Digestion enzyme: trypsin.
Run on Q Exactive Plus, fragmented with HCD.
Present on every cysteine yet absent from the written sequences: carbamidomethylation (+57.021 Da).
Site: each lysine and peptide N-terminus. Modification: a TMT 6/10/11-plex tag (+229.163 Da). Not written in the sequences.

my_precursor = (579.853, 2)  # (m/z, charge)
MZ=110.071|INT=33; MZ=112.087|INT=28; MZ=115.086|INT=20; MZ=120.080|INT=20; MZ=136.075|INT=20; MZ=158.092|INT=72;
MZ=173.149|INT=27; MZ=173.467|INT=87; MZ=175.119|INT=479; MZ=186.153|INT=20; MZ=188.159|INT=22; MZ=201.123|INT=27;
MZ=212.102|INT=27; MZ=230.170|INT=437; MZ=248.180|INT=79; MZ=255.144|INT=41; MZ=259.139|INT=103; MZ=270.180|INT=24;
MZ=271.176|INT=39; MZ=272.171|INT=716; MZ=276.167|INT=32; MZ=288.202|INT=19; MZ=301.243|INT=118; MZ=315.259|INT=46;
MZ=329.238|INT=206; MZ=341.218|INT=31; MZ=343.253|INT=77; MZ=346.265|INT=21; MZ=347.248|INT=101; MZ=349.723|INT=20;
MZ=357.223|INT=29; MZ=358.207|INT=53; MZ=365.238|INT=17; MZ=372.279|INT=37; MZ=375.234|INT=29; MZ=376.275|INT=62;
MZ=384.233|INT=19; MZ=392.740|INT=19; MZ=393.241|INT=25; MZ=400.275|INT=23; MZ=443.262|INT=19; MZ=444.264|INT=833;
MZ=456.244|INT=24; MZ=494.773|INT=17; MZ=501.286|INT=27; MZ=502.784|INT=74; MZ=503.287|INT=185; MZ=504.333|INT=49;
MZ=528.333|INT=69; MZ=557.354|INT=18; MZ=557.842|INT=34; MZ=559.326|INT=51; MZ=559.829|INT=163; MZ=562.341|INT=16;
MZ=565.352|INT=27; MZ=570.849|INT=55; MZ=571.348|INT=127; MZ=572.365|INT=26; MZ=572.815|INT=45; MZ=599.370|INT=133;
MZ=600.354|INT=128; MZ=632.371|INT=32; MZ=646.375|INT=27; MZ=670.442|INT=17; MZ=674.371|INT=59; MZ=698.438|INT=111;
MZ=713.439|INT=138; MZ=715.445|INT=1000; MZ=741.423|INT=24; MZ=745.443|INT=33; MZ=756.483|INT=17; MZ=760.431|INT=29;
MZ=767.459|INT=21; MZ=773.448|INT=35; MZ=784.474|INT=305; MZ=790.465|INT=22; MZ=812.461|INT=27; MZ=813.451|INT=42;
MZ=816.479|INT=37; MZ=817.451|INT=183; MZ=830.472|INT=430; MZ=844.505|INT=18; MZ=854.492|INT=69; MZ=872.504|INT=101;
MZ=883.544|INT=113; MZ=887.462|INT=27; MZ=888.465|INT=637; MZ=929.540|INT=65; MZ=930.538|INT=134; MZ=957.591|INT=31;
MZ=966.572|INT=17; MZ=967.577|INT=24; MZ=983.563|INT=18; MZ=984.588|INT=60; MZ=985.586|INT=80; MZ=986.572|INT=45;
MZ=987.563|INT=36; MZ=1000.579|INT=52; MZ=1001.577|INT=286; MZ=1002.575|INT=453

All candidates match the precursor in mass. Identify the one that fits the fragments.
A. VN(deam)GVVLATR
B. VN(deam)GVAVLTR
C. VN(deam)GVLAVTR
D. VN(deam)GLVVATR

Option C, VN(deam)GVLAVTR. Matched b and y ions by option: 10 for A, 10 for B, 13 for C and 10 for D.

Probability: 99%
Explained peaks: imm. R-17 112.087; y1-17 158.092; y1 175.119; int VT 201.123; tag ion 230.170; y2-17 259.139; int GVL 270.180; y5-18^2+ 271.176; y2 276.167; a1 301.243; b1 329.238; int GVLA 341.218; y3-18 357.223; y3-17 358.207; y3 375.234; b2 444.264; b3 501.286; p-18^2+ 570.849; b4 600.354; b5 713.439; y7 715.445; a6 756.483; b6 784.474; y8-18 812.461; y8-17 813.451; y8 830.472; b7 883.544; b8-18 966.572; b8 984.588